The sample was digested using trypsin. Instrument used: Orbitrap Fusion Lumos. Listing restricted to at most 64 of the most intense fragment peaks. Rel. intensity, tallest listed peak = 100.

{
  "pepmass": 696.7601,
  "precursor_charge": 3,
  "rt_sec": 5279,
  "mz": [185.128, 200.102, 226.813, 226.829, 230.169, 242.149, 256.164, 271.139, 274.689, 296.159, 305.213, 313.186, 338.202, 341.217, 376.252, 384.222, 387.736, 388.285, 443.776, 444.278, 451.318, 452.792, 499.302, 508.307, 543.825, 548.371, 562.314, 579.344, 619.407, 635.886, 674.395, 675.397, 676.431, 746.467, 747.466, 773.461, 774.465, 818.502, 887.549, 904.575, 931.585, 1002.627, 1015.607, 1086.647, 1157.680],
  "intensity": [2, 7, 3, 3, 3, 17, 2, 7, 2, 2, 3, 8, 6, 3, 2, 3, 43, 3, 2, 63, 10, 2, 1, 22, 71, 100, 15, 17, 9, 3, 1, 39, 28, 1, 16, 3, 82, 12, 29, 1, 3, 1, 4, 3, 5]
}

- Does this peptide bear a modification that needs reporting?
  Yes, it is modified: a TMTpro tag on the N-terminus and a TMTpro tag on K16.

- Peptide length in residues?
  The peptide is 16 residues long.

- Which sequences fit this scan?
  1) (+304.21)-AADIVLQAAIAAGAPK(+304.21)	99%

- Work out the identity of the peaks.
  451.318,y_1
548.371,y_2
274.689,y_2(2+)
619.407,y_3
676.431,y_4
747.466,y_5
818.502,y_6
931.585,y_7
1002.627,y_8
376.252,b_1
562.314,b_3
675.397,b_4
774.465,b_5
887.549,b_6
1015.607,b_7
1086.647,b_8
1157.680,b_9
746.467,a_5
185.128,AI internal
200.102,QA internal
242.149,LQ internal
256.164,AAI internal
271.139,QAA internal
313.186,LQA internal
341.217,VLQ internal
384.222,LQAA internal
305.213,intact tag

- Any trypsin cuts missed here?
  Zero missed sites.

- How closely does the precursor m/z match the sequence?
  Using the theoretical m/z of 696.7606, one obtains an error of -0.7 ppm.